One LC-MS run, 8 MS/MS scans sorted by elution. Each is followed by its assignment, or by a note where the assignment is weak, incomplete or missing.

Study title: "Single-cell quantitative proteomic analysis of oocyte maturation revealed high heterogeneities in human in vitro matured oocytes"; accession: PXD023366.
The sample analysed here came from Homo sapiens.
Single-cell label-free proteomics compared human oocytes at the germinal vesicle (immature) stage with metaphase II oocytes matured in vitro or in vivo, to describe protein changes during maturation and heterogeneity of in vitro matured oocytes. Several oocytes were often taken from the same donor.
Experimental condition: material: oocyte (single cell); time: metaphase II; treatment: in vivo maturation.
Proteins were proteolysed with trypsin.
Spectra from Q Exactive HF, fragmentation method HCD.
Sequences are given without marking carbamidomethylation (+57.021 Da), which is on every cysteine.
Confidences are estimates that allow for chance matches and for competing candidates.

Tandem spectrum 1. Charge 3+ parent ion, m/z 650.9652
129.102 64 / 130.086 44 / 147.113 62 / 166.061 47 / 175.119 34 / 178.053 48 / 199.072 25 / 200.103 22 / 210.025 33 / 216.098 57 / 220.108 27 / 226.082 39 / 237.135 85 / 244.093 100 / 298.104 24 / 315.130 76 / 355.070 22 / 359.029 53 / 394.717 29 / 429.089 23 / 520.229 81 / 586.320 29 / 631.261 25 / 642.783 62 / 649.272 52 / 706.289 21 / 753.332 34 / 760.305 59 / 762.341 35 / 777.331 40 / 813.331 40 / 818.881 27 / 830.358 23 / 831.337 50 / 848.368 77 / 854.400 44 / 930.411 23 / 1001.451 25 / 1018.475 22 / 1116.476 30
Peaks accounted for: 175.119 y(1); 520.229 y(4); 649.272 y(5); 777.331 y(6); 848.368 y(7); 1018.475 y(9); 762.341 y(14)^2; 818.881 y(15)^2; 854.400 y(16)^2; 244.093 b(2); 315.130 b(3); 631.261 y(5)-18; 760.305 y(6)-17; 830.358 y(7)-18; 831.337 y(7)-17; 930.411 y(8)-17; 1001.451 y(9)-17; 1116.476 y(10)-17; 753.332 y(14)-18^2; 226.082 b(2)-18; 298.104 b(3)-17; 216.098 a(2); 200.103 internal AQ
Sequences that fit:
1) NEAIQ(-nh3)AAHDAVAQEGQCR	15%
2) NEAIQAAHDAVAQ(-nh3)EGQCR	15%
Positional isomers that this scan does not fully resolve.
Measured neutral mass: 1949.874 Da

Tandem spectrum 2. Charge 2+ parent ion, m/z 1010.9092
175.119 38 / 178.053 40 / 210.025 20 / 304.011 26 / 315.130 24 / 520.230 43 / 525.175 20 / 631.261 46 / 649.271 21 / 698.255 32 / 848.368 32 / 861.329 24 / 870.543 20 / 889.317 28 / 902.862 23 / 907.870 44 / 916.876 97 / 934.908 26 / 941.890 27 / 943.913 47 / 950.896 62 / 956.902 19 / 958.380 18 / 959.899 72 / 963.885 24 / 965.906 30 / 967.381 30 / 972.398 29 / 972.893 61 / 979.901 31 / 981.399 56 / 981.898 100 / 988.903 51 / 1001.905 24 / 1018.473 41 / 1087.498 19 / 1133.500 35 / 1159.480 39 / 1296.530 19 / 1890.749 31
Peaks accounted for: 175.119 y(1); 520.230 y(4); 649.271 y(5); 848.368 y(7); 1018.473 y(9); 315.130 b(3); 631.261 y(5)-18; 1001.905 precursor-18^2
Sequences that fit:
1) NEAIQAAHDAVAQEGQCR + an iron(III) ion in place of three protons (+52.911 Da) (site open)	40%
Measured neutral mass: 2019.804 Da

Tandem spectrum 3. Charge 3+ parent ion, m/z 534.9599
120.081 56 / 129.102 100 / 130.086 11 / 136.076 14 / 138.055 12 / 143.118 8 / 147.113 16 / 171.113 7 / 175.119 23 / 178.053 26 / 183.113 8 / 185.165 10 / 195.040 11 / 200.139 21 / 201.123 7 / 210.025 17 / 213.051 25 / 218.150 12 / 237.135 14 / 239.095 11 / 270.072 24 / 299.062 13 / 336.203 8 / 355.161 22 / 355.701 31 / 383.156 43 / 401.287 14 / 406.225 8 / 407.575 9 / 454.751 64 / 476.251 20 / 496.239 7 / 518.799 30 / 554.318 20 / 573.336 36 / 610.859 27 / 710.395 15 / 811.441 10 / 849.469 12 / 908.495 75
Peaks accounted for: 175.119 y(1); 401.287 y(3); 573.336 y(5); 710.395 y(6); 355.701 y(6)^2; 811.441 y(7); 406.225 y(7)^2; 908.495 y(8); 454.751 y(8)^2; 518.799 y(9)^2; 554.318 y(10)^2; 610.859 y(11)^2; 213.051 b(2); 270.072 b(3); 383.156 b(4); 496.239 b(5); 195.040 b(2)-18; 355.161 a(4); 143.118 internal GL-28; 171.113 internal GL; 200.139 internal AK
Sequences that fit:
1) DN(-nh3)GLLAKPTHGDIIR	75%
Measured neutral mass: 1601.858 Da

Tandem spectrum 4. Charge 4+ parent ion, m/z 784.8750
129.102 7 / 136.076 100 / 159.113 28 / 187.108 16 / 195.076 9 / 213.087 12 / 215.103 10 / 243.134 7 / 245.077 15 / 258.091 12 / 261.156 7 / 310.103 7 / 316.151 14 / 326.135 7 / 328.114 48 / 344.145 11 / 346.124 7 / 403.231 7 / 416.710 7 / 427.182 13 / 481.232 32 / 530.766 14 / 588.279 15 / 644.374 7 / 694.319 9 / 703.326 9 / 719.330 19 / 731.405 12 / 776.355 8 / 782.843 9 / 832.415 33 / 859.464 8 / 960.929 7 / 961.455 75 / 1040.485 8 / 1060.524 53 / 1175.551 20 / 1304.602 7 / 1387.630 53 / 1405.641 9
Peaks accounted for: 261.156 y(2); 403.231 y(4); 644.374 y(6); 731.405 y(7); 859.464 y(8); 1040.485 y(20)^2; 187.108 b(2); 316.151 b(3); 129.102 y(1)-18; 159.113 a(2)
Sequences that fit:
1) SVEVQEVGTQGSPVEVQEAGTQQSLQAANK + a calcium ion in place of two protons (+37.947 Da) (site open)	40%
Measured neutral mass: 3135.471 Da

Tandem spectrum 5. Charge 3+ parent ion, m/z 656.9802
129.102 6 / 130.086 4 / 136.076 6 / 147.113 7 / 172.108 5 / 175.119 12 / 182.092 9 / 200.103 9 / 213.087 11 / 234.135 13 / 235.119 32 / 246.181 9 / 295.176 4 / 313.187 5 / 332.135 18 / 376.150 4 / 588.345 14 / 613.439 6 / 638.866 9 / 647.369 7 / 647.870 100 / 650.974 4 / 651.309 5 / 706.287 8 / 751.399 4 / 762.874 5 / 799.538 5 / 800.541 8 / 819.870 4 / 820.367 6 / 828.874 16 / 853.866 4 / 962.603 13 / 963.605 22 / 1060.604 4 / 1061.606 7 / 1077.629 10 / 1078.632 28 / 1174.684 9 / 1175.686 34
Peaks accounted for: 147.113 y(1); 246.181 y(2); 751.399 y(6); 828.874 y(14)^2; 200.103 b(2); 313.187 b(3); 129.102 y(1)-18; 130.086 y(1)-17; 819.870 y(14)-18^2; 820.367 y(14)-17^2; 182.092 b(2)-18; 295.176 b(3)-18; 172.108 a(2); 650.974 precursor-18^3; 651.309 precursor-17^3; 136.076 imm. Y
Sequences that fit:
1) QAIPLDENEGIYVQDVK plus a calcium ion in place of two protons (+37.947 Da), site not determined	40%
Measured neutral mass: 1967.919 Da

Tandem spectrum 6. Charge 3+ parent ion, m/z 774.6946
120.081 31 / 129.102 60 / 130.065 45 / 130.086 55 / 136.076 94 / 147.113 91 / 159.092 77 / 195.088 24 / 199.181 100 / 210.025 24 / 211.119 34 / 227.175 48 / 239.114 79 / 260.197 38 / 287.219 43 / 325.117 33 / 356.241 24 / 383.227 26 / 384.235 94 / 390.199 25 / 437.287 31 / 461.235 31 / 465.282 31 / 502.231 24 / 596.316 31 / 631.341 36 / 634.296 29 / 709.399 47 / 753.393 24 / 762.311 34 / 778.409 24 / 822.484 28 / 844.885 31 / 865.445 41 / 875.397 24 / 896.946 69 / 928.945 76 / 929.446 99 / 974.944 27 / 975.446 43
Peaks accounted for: 147.113 y(1); 390.199 y(3); 461.235 y(4); 631.341 y(6); 778.409 y(7); 865.445 y(8); 384.235 b(3); 325.117 b(5)^2; 762.311 b(6); 875.397 b(7); 502.231 b(8)^2; 129.102 y(1)-18; 130.086 y(1)-17; 356.241 a(3); 120.081 imm. F; 136.076 imm. Y
Sequences that fit:
1) LRNPDLIQAGYYSFGLANEK and an iron(III) ion in place of three protons (+52.911 Da), position not fixed by the fragments	90%
Protein match: NACHT, LRR and PYD domains-containing protein 2 (NLRP2, Q9NX02); Measured neutral mass: 2321.062 Da

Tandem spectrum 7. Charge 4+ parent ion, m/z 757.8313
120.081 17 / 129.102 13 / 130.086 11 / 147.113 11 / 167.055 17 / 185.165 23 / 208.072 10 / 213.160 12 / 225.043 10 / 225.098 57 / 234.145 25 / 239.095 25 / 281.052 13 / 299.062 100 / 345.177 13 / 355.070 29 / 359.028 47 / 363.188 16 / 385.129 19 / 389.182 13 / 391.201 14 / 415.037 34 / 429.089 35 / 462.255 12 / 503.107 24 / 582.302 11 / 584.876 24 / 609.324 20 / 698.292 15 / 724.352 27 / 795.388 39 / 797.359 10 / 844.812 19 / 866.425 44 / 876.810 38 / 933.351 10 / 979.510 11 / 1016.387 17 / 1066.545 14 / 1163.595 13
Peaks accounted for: 147.113 y(1); 234.145 y(2); 363.188 y(3); 462.255 y(4); 609.324 y(5); 724.352 y(6); 795.388 y(7); 866.425 y(8); 979.510 y(9); 1066.545 y(10); 1163.595 y(11); 582.302 y(11)^2; 225.098 b(2); 385.129 b(3); 698.292 b(6); 797.359 b(7); 876.810 b(15)^2; 933.351 b(16)^2; 129.102 y(1)-18; 130.086 y(1)-17; 345.177 y(3)-18; 1016.387 b(18)-18^2; 120.081 imm. F
Sequences that fit:
1) SHCIAEVENDEM(ox)PADLPSLAADFVESK + a potassium ion in place of a proton (+37.956 Da) (site open)	90%
Protein match: Albumin (ALB, P02768); Measured neutral mass: 3027.296 Da

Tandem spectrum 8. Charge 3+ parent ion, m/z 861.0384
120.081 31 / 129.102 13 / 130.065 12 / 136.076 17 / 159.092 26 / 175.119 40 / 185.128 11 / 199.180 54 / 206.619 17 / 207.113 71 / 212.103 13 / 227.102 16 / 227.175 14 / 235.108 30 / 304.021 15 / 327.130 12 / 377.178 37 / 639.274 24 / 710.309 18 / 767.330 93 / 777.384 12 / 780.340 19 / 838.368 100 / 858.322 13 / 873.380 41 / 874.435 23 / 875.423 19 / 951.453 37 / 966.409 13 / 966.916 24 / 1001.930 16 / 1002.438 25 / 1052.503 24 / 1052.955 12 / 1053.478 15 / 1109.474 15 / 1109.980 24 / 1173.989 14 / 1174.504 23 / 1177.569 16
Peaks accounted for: 175.119 y(1); 377.178 y(3); 639.274 y(5); 710.309 y(6); 767.330 y(7); 838.368 y(8); 951.453 y(9); 1052.503 y(10); 966.409 y(17)^2; 1001.930 y(18)^2; 1109.474 y(20)^2; 1173.989 y(21)^2; 235.108 b(2); 858.322 b(8); 207.113 a(2); 185.128 internal LA; 227.102 internal PE; 120.081 imm. F; 159.092 imm. W; 966.916 y(17)^2 13C; 1002.438 y(18)^2 13C; 1109.980 y(20)^2 13C
Sequences that fit:
1) SFENTAADWPEMQTLAGAFDSDR, carrying a sodium ion in place of a proton (+21.982 Da) at an undetermined site	90%
Protein match: NACHT, LRR and PYD domains-containing protein 5 (NLRP5, P59047); Measured neutral mass: 2580.093 Da